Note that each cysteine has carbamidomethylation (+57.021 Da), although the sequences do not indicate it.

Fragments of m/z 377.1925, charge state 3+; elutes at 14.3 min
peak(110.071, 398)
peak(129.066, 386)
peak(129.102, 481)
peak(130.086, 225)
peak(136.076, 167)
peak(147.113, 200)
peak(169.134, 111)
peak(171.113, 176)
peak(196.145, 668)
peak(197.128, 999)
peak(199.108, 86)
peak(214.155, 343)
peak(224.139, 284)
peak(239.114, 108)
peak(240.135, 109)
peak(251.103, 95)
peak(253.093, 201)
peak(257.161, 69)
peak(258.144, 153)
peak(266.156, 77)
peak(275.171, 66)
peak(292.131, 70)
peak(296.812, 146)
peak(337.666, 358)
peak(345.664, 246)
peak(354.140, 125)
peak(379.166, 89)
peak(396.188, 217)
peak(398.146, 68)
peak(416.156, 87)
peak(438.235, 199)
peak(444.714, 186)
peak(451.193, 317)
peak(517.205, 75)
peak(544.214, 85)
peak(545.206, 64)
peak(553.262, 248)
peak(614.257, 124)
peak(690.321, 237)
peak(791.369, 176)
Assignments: 147.113 = y1, 275.171 = y2, 438.235 = y3, 553.262 = y4, 690.321 = y5, 345.664 = y5++, 791.369 = y6, 396.188 = y6++, 444.714 = y7++, 296.812 = y7+++, 129.102 = y1-H2O, 130.086 = y1-NH3, 257.161 = y2-H2O, 258.144 = y2-NH3, 224.139 = b2-H2O, 337.666 = b6-H2O++, 214.155 = a2, 171.113 = int PT-CO, 199.108 = int PT, 239.114 = int TH, 253.093 = int HD, 292.131 = int YQ, 354.140 = int THD, 416.156 = int HDY, 451.193 = int PTHD, 517.205 = int THDY, 544.214 = int HDYQ, 614.257 = int PTHDY, 110.071 = imm. H, 136.076 = imm. Y
ID: QIPTHDYQK (confidence 99%)
Mods: none
Chemical formula: C50H76N14O16
Share of listed intensity explained: 69%
Bonds covered: 7 of 8
Precursor neutral mass: 1128.556 Da
Order not shown by the fragments: Q1-I2

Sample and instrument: Conditions of this sample: run type: standard. Fragmentation technique: HCD. Material: synthetic peptides.